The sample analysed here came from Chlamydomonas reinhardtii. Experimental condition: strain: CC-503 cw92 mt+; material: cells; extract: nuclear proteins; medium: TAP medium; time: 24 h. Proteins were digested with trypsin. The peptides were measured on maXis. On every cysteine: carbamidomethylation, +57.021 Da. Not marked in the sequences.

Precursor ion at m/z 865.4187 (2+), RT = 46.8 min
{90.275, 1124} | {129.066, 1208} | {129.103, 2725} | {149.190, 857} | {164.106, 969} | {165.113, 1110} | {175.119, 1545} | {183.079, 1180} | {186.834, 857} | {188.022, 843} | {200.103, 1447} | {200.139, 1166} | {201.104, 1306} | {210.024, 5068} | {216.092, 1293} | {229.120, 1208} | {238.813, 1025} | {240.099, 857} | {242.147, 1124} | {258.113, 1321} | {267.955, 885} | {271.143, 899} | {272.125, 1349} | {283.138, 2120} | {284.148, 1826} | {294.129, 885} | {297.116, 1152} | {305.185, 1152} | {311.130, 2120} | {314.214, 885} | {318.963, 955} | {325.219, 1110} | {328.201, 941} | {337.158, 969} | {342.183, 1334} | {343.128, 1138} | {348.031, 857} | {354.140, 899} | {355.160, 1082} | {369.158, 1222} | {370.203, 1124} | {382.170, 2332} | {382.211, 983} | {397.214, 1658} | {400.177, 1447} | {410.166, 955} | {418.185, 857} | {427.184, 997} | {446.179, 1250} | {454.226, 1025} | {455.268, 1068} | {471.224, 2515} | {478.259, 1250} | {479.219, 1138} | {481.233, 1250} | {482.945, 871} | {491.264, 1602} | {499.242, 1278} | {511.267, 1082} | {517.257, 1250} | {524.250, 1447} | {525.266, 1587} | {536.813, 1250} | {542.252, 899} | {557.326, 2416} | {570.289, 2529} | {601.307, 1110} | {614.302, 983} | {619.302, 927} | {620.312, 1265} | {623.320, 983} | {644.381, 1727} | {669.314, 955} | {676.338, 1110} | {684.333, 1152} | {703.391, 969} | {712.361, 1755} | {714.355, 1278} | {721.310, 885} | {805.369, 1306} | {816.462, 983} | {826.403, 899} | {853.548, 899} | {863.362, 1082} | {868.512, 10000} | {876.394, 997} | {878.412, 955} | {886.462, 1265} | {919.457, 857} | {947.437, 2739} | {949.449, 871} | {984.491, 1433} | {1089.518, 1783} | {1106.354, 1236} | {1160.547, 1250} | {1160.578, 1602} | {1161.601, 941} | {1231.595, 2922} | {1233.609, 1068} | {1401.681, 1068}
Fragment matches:
y3 +KAS 305.185
y7 619.302
y9 +AD 805.369
y10 +A 876.394
y11 +A 947.437
y13 +AA 1089.518
y14 +A 1160.547
y15 +A 1231.595
y17 +AV 1401.681
b3 +EAG 258.113
b5 +AA 400.177
b6 +V 499.242
b7 +A 570.289
b9 +AA 712.361
b2-H2O 183.079
b3-H2O 240.099
b4-H2O 311.130
b5-H2O 382.170
b6-H2O 481.233
b8-H2O 623.320
AGA internal 200.103
AAV internal 242.147
Hits:
- EAGAAVAAAAAAADEGGAKAS	0.99
Modifications: none | Formula: C70H116N22O29 | Theoretical neutral mass: 1728.8279 Da | Intensity explained: 24% | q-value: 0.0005 | Protein: RRM domain-containing protein (CHLRE_06g288750v5, A0A2K3DQ96) | Species: Chlamydomonas reinhardtii | Observed mass: 1728.823 Da | Order not shown by the fragments: E1-G3, A13-D14, E15-A18, K19-S21